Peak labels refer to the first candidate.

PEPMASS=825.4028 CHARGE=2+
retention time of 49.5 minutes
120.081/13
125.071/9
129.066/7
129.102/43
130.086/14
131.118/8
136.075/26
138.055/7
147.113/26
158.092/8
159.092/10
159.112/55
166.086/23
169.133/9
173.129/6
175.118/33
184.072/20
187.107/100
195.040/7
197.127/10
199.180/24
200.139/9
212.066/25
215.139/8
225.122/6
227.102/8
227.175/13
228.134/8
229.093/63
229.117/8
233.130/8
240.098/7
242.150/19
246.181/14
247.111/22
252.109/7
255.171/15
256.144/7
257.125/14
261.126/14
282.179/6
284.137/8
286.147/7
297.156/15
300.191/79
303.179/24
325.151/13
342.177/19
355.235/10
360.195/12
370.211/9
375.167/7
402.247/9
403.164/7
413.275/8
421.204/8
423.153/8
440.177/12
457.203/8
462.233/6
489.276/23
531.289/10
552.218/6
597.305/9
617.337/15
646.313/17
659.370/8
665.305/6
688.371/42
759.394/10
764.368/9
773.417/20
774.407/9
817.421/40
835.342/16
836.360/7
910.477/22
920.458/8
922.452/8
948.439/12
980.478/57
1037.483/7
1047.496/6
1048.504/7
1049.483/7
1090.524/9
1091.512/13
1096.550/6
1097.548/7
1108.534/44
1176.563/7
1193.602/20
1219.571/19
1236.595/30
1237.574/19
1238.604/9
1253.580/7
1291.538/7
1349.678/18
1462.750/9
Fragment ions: 147.113 y1, 246.181 y2, 659.370 y6, 773.417 y7, 910.477 y8, 1096.550 y9, 1193.602 y10, 597.305 y10(2+), 229.093 b2, 342.177 b3, 457.203 b4, 1291.538 b11, 129.102 y1-18, 130.086 y1-17, 646.313 y11-17(2+), 212.066 b2-17, 325.151 b3-17, 440.177 b4-17, 159.092 Imm-W, 1097.548 y9+i
Assignment: NNLDPWHNGNELVK [99%]
Modified residues: none; Error: -2.9 ppm; Explained intensity: 22%; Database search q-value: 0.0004; Observed mass: 1648.791 Da; Stretches of unproven order: G9-E11

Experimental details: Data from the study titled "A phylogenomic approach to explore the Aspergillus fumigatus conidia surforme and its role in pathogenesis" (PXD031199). The peptides result from digestion with trypsin. The data come from Q Exactive HF.